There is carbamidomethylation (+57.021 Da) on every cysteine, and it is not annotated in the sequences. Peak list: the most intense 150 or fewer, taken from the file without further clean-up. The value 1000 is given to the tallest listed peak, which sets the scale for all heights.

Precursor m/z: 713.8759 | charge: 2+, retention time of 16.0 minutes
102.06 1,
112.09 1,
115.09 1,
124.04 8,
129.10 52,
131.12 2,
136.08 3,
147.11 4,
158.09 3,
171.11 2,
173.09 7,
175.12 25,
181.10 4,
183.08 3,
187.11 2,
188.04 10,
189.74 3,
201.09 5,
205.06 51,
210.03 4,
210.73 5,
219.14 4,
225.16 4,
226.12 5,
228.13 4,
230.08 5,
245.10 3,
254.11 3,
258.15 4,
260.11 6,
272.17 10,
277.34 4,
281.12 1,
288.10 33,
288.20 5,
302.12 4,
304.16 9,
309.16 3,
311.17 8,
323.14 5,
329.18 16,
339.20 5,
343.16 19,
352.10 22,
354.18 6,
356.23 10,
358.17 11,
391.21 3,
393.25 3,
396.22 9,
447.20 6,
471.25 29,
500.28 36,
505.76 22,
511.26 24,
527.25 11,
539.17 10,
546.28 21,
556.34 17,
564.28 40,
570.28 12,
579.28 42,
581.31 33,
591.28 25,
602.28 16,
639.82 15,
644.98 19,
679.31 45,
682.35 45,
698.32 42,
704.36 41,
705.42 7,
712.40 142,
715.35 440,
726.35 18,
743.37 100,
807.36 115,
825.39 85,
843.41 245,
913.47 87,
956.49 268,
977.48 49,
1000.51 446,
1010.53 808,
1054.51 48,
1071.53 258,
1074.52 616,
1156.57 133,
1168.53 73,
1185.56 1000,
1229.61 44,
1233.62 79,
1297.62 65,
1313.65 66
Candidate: LKNDIQPWQER, confident, 99%
Chemical formula: C63H99N19O19
Theoretical neutral mass: 1425.7365 Da
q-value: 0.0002
Protein match: Photosystem II CP43 reaction center protein (psbC, P10898)
Precursor neutral mass: 1425.737 Da
Order taken from the database: P7-Q9
Peaks accounted for: 102.06 [imm. E], 112.09 [imm. R-NH3], 158.09 [y1-NH3], 175.12 [y1], 225.16 [b2-NH3], 226.12 [internal-QP], 230.08 [internal-ND], 304.16 [y2], 339.20 [b3-NH3], 343.16 [internal-NDI], 356.23 [b3], 358.17 [y5^2], 396.22 [b7-H2O^2], 471.25 [b4], 527.25 [y8-H2O^2], 698.32 [y5-NH3], 825.39 [y6-H2O], 843.41 [y6], 956.49 [y7], 1054.51 [y8-NH3], 1071.53 [y8], 1168.53 [y9-NH3], 1185.56 [y9], 1313.65 [y10]

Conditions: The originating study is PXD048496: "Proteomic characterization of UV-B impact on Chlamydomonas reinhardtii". Sample source (organism): Chlamydomonas reinhardtii. The sample: material: cells, membrane-enriched pellet; treatment: UV-B; time: 16 h; medium: High Salt Medium. Peptides were generated by digestion with trypsin. MS used: Q Exactive HF.